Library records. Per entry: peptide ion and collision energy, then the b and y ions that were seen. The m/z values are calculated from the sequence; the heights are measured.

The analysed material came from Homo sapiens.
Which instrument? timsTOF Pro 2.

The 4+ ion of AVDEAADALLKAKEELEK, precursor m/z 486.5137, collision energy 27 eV
518.282 999 y4
600.864 720 y10++
636.382 779 y11++
647.325 487 y5
693.896 525 y12++
729.414 571 y13++
764.933 824 y14++
775.420 428 y6
846.457 487 y7
1087.636 655 y9

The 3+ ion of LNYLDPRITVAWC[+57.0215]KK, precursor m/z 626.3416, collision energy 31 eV
228.134 335 b2
391.198 237 b3
435.238 366 y3
504.282 243 b4
619.309 154 b5
621.318 246 y4
629.858 737 y10++
687.372 463 y11++
692.355 229 y5
743.914 246 y12++
791.423 268 y6
825.445 999 y13++
882.467 631 y14++

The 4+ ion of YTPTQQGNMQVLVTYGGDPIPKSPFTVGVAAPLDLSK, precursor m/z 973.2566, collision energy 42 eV
462.256 999 y4
591.277 928 b5
672.393 814 y6
719.336 548 b6
743.430 628 y7
814.467 389 y8
815.464 761 y16++
890.400 601 b8
913.535 495 y9
970.557 805 y10
1069.625 796 y11
1083.594 708 y22++
1165.126 884 y23++
1215.649 698 y24++
1238.612 601 b23++
1248.568 566 b11
1265.184 937 y25++
1361.652 575 b12
1411.197 725 b26++
1414.794 655 y14
1460.720 292 b13
1460.731 442 b27++
1489.242 964 b28++

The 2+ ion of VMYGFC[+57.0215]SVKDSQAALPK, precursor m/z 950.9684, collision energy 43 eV
244.166 999 y2
714.414 874 y7
957.536 375 y9
1544.687 634 b14
1657.771 269 b15

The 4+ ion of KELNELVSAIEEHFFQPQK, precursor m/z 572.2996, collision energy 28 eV
307.661 258 b5++
364.203 201 b6++
371.229 129 b3
372.224 293 y3
466.243 208 y7++
485.272 129 b4
500.283 182 y4
530.764 198 y8++
595.285 46 y9++
614.314 999 b5
647.351 159 y5
651.828 208 y10++
687.346 574 y11++
727.398 542 b6
730.862 549 y12++
780.396 358 y13++
794.420 138 y6
826.467 129 b7
836.938 191 y14++
913.499 49 b8
931.478 117 y7
984.536 65 b9
1060.521 254 y8
1189.564 53 y9

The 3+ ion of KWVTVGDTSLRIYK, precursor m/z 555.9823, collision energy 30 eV
310.176 619 y2
315.182 227 b2
414.250 567 b3
423.260 441 y3
440.766 702 y7++
498.280 689 y8++
515.298 301 b4
526.790 995 y9++
576.325 550 y10++
579.361 441 y4
614.366 515 b5
622.343 572 b11++
626.848 999 y11++
671.388 462 b6
676.383 716 y12++
678.885 567 b12++
692.445 428 y5
760.417 484 b13++
769.422 763 y13++
779.477 323 y6
786.414 720 b7
880.525 559 y7
995.552 253 y8
1052.573 292 y9
1151.642 327 y10
1252.690 305 y11

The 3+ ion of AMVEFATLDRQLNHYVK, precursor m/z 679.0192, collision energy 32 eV
302.153 323 b3
409.245 202 y3
431.196 278 b4
529.299 389 y8++
546.303 150 y4
578.264 467 b5
586.812 438 y9++
643.354 715 y10++
649.301 415 b6
660.346 271 y5
693.878 813 y11++
729.397 522 y12++
745.377 278 b13++
802.931 627 y13++
867.452 999 y14++
916.986 862 y15++
944.972 320 b16++
982.507 258 y16++

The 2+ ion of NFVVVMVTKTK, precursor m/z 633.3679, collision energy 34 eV
248.160 309 y2
262.119 345 b2
361.187 580 b3
376.255 568 y3
460.255 476 b4
477.303 205 y4
559.324 339 b5
576.372 384 y5
690.364 155 b6
707.412 746 y6
806.480 999 y7
905.549 731 y8
1004.617 583 y9
1018.575 265 b9
1119.623 244 b10

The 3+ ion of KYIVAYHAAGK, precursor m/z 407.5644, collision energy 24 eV
275.171 819 y3
405.250 415 b3
408.722 763 y8++
438.242 623 b7++
483.267 999 y5
546.795 595 y10++
575.355 578 b5
646.331 477 y6
717.368 511 y7
738.419 544 b6
816.436 438 y8

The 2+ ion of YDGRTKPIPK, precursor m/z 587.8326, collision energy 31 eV
244.166 599 y2
454.302 999 y4
492.220 447 b4
721.363 619 b6
931.500 875 b8

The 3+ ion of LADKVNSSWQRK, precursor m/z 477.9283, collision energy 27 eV
300.155 74 b3
303.214 301 y2
309.180 116 y4++
396.212 225 y6++
431.272 460 y3
502.767 333 y8++
527.319 29 b5
565.285 465 b10++
566.815 669 y9++
617.352 198 y4
624.328 674 y10++
641.362 209 b6
659.847 999 y11++
704.384 148 y5
728.394 227 b7
791.416 491 y6
815.426 135 b8
905.459 375 y7
1004.527 256 y8

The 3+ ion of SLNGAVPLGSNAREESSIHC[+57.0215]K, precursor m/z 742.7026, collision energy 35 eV
542.293 969 b6
842.907 984 y15++
892.441 849 y16++
956.471 999 y18++
1013.492 714 y19++